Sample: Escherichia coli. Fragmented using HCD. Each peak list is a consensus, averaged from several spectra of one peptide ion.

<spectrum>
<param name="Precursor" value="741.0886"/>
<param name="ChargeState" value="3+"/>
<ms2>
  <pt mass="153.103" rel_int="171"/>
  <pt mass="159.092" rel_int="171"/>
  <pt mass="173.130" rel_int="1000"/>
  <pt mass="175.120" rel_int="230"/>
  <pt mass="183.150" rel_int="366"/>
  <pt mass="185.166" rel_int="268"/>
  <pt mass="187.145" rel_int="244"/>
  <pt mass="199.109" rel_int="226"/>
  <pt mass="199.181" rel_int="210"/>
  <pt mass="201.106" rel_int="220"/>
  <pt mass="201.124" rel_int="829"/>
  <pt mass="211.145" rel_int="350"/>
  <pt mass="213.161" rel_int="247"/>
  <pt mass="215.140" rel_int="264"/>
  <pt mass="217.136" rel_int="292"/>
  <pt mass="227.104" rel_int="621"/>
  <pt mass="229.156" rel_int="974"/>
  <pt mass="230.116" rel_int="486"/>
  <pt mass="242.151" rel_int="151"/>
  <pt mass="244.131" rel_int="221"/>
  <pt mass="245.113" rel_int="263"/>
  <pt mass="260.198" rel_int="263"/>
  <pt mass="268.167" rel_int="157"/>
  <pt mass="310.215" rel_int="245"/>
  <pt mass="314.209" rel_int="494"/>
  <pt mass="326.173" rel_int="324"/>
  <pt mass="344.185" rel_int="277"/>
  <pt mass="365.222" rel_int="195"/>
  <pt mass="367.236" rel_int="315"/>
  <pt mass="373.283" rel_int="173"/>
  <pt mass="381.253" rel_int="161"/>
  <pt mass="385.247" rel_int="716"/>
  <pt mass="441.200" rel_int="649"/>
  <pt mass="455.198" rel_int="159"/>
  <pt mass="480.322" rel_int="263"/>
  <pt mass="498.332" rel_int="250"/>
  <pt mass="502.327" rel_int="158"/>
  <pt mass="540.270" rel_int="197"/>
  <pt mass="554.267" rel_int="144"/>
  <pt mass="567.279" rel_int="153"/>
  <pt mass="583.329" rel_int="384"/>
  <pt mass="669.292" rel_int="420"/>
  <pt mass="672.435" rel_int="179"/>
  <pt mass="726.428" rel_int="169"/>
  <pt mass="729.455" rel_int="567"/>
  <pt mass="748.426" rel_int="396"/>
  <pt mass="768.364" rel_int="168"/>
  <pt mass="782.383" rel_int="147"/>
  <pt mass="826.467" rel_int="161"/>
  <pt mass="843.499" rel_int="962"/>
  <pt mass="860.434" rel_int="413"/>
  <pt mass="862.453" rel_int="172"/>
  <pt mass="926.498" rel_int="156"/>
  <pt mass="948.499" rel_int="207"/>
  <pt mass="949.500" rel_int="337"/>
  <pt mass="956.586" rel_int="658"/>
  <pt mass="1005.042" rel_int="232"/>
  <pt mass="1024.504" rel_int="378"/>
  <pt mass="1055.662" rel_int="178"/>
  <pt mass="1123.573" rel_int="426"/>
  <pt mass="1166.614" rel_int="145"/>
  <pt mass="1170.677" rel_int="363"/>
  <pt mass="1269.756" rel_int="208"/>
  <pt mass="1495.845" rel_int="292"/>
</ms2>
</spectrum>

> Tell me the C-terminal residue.
That is lysine (K).

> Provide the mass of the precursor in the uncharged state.
(m/z − 1.00728) × 3 = 2220.244 Da.

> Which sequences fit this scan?
TVLALPMPEVDVLNGGLEILK (confident)

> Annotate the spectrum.
| m/z | ion |
|---|---|
| 173.130 | a(2) |
| 183.150 | LP-CO internal |
| 185.166 | VL-CO internal |
| 187.145 | y(3)^2 |
| 199.109 | PE-CO internal |
| 201.124 | b(2) |
| 211.145 | LP internal |
| 213.161 | VL internal |
| 227.104 | PE internal |
| 260.198 | y(2) |
| 314.209 | b(3) |
| 326.173 | PEV internal |
| 367.236 | b(4)-H2O |
| 373.283 | y(3) |
| 385.247 | b(4) |
| 441.200 | PEVD internal |
| 455.198 | PMPE internal |
| 480.322 | b(5)-H2O |
| 498.332 | b(5) |
| 502.327 | y(4) |
| 540.270 | PEVDV internal |
| 554.267 | PMPEV internal |
| 669.292 | PMPEVD internal |
| 672.435 | y(6) |
| 726.428 | b(7) |
| 729.455 | y(7) |
| 748.426 | y(14)^2 |
| 826.467 | y(8)-NH3 |
| 843.499 | y(8) |
| 956.586 | y(9) |
| 1055.662 | y(10) |
| 1166.614 | b(11) |
| 1170.677 | y(11) |
| 1269.756 | y(12) |
| 1495.845 | y(14) |

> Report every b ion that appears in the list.
b2, b3, b4, b5, b7 and b11.

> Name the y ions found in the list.
y2, y3, y4, y6, y7, y8, y9, y10, y11, y12 and y14.

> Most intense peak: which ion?
It is a(2) at m/z 173.130: the first 2 residues (TV), charge 1+, minus CO.